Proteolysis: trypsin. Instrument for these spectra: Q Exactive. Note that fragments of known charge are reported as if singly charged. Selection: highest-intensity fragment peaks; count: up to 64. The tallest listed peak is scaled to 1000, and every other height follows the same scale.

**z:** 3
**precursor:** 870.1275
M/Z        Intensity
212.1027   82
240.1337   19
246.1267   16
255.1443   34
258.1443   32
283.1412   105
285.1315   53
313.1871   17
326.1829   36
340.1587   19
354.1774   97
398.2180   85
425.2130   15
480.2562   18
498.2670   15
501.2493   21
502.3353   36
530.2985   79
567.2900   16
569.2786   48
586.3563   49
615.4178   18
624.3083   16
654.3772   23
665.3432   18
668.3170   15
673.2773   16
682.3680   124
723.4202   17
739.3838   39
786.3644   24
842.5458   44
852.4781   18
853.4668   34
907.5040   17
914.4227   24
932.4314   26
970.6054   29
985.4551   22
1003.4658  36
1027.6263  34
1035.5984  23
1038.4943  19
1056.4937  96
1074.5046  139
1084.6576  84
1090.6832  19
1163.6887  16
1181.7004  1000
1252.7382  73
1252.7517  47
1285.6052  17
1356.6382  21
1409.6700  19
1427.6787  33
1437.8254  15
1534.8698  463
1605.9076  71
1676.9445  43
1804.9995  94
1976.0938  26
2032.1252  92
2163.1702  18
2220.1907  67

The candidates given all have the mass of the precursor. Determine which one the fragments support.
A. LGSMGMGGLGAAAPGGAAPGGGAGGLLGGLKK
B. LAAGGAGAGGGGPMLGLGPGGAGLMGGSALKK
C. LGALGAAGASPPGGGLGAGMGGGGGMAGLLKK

A, sequence LGSMGMGGLGAAAPGGAAPGGGAGGLLGGLKK.

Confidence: confident
Ion assignments:
* 502.3353 = y5
* 615.4178 = y6 +L
* 842.5458 = y9 +GGL
* 970.6054 = y11 +GA
* 1027.6263 = y12 +G
* 1181.7004 = y14 +PG
* 1252.7382 = y15 +A
* 1437.8254 = y18 +GGA
* 1534.8698 = y19 +P
* 1605.9076 = y20 +A
* 1676.9445 = y21 +A
* 1804.9995 = y23 +GA
* 2032.1252 = y26 +GGL
* 2163.1702 = y27 +M
* 2220.1907 = y28 +G
* 258.1443 = b3 +LGS
* 932.4314 = b11
* 1003.4658 = b12 +A
* 1074.5046 = b13 +A
* 1285.6052 = b16 +PGG
* 1356.6382 = b17 +A
* 1427.6787 = b18 +A
* 240.1337 = b3-18
* 673.2773 = b8-18
* 786.3644 = b9-18
* 914.4227 = b11-18
* 985.4551 = b12-18
* 1056.4937 = b13-18
* 1409.6700 = b18-18
* 212.1027 = PGG internal
* 283.1412 = APGG internal
* 313.1871 = LGAA internal
* 340.1587 = PGGGA internal
* 354.1774 = PGGAA internal